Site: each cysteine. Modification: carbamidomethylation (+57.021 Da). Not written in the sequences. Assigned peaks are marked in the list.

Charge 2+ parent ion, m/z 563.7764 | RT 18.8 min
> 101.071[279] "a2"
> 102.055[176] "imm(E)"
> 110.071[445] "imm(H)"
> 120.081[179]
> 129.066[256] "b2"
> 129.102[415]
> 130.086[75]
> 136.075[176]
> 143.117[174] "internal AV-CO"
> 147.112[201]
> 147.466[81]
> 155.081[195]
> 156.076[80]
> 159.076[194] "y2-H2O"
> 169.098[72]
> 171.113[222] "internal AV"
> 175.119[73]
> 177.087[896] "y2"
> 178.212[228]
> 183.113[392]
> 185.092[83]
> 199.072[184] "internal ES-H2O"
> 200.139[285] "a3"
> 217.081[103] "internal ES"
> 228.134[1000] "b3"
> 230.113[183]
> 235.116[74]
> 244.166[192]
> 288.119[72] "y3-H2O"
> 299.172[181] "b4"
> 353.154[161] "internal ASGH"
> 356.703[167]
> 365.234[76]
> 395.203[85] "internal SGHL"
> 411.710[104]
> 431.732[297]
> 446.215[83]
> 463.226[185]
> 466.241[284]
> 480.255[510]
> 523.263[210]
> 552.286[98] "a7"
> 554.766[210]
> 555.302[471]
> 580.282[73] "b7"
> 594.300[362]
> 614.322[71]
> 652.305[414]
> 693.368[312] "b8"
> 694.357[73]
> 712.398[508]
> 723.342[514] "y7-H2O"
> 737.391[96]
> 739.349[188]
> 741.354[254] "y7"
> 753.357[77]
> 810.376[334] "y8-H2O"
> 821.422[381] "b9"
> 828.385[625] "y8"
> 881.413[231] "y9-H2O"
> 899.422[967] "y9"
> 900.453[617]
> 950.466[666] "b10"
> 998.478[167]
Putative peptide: GAVASGHLQESA
ID confidence: 0.99
Runners-up: nothing close
Mods: none | Precursor mass error: -2.8 ppm | Explained intensity: 54% | Measured neutral mass: 1125.538 Da

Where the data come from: Conditions of this sample: run type: standard; material: synthetic tryptic peptide pool. Acquired on Orbitrap Fusion ETD with HCD. These are synthetic peptides, not a digest.